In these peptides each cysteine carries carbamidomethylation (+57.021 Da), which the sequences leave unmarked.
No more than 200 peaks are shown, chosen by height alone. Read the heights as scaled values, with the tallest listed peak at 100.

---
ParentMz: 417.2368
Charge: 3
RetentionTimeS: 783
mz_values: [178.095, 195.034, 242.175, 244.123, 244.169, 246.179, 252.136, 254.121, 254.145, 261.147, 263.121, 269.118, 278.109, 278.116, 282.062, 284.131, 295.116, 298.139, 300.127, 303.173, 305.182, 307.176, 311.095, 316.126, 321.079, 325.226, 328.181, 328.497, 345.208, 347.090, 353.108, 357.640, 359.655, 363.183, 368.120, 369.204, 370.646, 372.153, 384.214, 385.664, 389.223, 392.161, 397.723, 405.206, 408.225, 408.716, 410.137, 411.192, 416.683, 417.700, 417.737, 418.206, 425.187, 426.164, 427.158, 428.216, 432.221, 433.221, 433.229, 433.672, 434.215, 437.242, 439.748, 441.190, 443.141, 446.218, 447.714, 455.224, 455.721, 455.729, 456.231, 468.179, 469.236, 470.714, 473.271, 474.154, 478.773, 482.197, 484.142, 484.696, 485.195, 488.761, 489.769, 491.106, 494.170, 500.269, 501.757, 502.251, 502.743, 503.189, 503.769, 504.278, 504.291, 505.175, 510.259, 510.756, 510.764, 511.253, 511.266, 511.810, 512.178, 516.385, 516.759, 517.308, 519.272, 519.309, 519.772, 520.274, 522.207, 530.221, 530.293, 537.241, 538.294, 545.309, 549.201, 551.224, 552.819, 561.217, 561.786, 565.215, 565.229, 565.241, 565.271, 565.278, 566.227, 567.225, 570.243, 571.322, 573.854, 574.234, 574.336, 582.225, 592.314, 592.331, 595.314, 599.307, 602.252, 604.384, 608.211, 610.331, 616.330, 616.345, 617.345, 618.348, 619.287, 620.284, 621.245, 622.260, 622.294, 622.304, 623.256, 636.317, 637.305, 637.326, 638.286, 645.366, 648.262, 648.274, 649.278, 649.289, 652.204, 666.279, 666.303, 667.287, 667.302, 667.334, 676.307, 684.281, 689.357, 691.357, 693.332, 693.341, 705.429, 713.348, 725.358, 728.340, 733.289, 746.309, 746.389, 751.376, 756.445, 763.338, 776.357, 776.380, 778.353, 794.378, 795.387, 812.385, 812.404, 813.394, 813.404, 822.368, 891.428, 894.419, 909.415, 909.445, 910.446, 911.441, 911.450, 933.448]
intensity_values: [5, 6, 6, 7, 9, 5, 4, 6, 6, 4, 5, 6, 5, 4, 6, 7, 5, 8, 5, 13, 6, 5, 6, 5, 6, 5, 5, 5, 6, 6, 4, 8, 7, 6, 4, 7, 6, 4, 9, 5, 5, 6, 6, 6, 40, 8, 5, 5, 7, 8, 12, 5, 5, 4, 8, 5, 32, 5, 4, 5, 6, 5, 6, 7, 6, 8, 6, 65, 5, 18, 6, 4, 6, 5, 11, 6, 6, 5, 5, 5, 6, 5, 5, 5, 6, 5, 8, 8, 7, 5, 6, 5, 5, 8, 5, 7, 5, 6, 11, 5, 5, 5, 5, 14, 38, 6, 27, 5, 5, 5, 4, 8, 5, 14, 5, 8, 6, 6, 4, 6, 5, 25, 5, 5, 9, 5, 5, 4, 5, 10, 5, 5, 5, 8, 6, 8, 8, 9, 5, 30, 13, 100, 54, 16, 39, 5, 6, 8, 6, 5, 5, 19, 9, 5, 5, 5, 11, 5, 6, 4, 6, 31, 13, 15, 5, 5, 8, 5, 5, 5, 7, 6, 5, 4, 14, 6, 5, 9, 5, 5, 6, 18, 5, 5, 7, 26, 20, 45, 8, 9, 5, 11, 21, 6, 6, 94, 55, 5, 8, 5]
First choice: VIKPSDHQTPK
Reliability: 99%
Modifications: none
Molecular formula: C55H92N16O17
Share of listed intensity explained: 30%
Bonds covered: 8 of 10
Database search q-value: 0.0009
Protein: CoB--CoM heterodisulfide reductase iron-sulfur subunit A (NEF87_002030, A0ABY6HQG4)
Position in protein: 371-381
Protein's organism: Candidatus Lokiarchaeum
Order not shown by the fragments: Q8-T9, P10-K11
Fragment ions: y8 (909.445) | y8++ (455.224) | y8 13C (910.446) | y7 (812.385) | y9++ (519.272) | y5 (610.331) | y9++ 13C (519.772) | y7-H2O (794.378) | int. PSDHQ (565.241) | y8-H2O (891.428) | y7-H2O 13C (795.387) | y8++ 13C (455.729) | y6 (725.358) | y4 (473.271) | y2 (244.169) | y7 13C (813.394) | y10+++ (384.214) | y8-H2O++ (446.218) | y8 13C2 (911.450) | y9-NH3++ (510.756) | y9-NH3++ 13C (511.253) | y6++ (363.183) | b9++ (503.769) | y8++ 13C2 (456.231) | int. DHQT (482.197) | y5-H2O (592.314) | int. KPSD (428.216) | y8 13C2 (911.441) | y9++ 13C2 (520.274)

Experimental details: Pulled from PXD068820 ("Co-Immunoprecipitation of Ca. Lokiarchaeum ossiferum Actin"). Sample source (organism): Candidatus Lokiarchaeum ossiferum. Sample details: material: formaldehyde-crosslinked cell lysate; treatment: IgG beads (control); extract: immunoprecipitation, on-bead digest. Digest: trypsin. Analysis was carried out on timsTOF HT.